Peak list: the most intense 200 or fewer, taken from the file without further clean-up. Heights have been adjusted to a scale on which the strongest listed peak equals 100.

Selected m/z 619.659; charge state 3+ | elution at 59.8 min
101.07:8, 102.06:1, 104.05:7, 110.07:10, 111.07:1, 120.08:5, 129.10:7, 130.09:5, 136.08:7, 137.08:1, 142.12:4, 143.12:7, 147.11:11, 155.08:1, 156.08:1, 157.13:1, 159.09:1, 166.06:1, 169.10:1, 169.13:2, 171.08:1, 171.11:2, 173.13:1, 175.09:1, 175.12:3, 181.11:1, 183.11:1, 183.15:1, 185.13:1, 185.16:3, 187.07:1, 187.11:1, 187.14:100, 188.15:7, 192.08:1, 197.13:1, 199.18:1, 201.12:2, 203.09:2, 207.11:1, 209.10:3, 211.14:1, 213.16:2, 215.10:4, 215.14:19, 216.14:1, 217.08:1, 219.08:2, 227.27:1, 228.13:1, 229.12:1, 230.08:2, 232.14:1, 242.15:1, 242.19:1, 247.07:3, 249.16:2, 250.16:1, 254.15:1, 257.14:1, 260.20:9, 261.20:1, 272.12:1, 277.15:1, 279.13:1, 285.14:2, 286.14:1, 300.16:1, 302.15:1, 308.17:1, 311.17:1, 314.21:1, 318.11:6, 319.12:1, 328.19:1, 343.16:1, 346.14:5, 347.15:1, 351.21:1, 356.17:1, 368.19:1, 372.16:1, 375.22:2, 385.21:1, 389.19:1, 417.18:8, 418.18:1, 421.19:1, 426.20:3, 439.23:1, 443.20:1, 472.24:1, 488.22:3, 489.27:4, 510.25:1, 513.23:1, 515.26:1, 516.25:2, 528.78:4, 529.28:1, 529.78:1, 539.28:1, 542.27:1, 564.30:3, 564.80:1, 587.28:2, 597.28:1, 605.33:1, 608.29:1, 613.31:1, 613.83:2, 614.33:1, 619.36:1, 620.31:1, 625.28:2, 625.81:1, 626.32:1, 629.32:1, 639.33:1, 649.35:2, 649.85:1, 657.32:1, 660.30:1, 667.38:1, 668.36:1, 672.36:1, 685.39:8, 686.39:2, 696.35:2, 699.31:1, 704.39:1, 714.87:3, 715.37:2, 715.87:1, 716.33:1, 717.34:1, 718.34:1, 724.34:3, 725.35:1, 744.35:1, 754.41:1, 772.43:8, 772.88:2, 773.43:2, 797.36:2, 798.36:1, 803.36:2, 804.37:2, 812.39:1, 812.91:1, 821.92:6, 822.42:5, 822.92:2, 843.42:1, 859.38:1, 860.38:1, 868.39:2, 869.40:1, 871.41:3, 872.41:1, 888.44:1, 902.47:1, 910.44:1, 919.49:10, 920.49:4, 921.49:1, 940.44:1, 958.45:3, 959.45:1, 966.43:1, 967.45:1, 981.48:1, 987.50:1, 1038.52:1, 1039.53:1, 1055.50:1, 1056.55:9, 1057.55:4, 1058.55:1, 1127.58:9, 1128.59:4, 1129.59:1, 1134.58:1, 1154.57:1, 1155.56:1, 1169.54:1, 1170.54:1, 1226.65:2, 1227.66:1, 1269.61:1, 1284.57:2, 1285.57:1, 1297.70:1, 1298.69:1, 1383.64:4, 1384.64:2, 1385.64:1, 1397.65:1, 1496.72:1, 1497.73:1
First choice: TIVDMAVAHFSPVNDLK
Reliability: almost certain, 99%
Alternative assignments: none
Modified residues: none | Molecular formula: C83H133N21O25S | Monoisotopic mass: 1855.9502 Da | Share of listed intensity explained: 74% | Backbone bonds with an ion: 14 of 16
Peak assignments: 104.05 is immonium M | 110.07 is immonium H | 111.07 is immonium H isotope | 120.08 is immonium F | 129.10 is y1-18 | 130.09 is y1-17 | 143.12 is int AV-28 | 147.11 is y1 | 171.11 is int AV | 175.09 is int MA-28 | 181.11 is int AH-28 | 185.16 is int IV-28 | 187.11 is int VD-28 | 187.14 is a2 | 188.15 is a2 isotope | 197.13 is b2-18 | 201.12 is int DL-28 | 203.09 is int MA | 209.10 is int AH | 213.16 is int IV | 215.10 is int VD | 215.14 is b2 | 216.14 is b2 isotope | 219.08 is int DM-28 | 229.12 is int DL | 230.08 is int ND | 242.15 is int AVA | 242.19 is y2-18 | 247.07 is int DM | 257.14 is int HF-28 | 260.20 is y2 | 261.20 is y2 isotope | 285.14 is int HF | 302.15 is int MAV | 308.17 is int VAH | 311.17 is int PVN | 314.21 is b3 | 318.11 is int DMA | 319.12 is int DMA isotope | 328.19 is int IVD | 343.16 is int NDL | 346.14 is int VDM | 347.15 is int VDM isotope | 356.17 is int AHF | 372.16 is int HFS | 375.22 is y3 | 417.18 is int VDMA | 418.18 is int VDMA isotope | 426.20 is int PVND | 443.20 is int AHFS | 472.24 is y4-17 | 489.27 is y4 | 515.26 is y14(3+) | 528.78 is y9(2+) | 529.28 is y9(2+) isotope | 529.78 is y9(2+) 2nd isotope | 539.28 is int PVNDL | 564.30 is y10(2+) | 564.80 is y10(2+) isotope | 613.83 is y11(2+) | 614.33 is y11(2+) isotope | 626.32 is b12-18(2+) | 649.35 is y12(2+) | 649.85 is y12(2+) isotope | 667.38 is y6-18 | 668.36 is y6-17 | 685.39 is y6 | 686.39 is y6 isotope | 714.87 is y13(2+) | 715.37 is y13(2+) isotope | 715.87 is y13(2+) 2nd isotope | 754.41 is y7-18 | 772.43 is y7 | 773.43 is y7 isotope | 812.91 is y15-18(2+) | 821.92 is y15(2+) | 822.42 is y15(2+) isotope | 822.92 is y15(2+) 2nd isotope | 902.47 is y8-17 | 919.49 is y8 | 920.49 is y8 isotope | 921.49 is y8 2nd isotope | 1056.55 is y9 | 1057.55 is y9 isotope | 1058.55 is y9 2nd isotope | 1127.58 is y10 | 1128.59 is y10 isotope | 1129.59 is y10 2nd isotope | 1154.57 is b11-18 | 1155.56 is b11-18 isotope | 1226.65 is y11 | 1227.66 is y11 isotope | 1297.70 is y12 | 1298.69 is y12 isotope

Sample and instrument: Protease used: trypsin. Fragmentation used: HCD.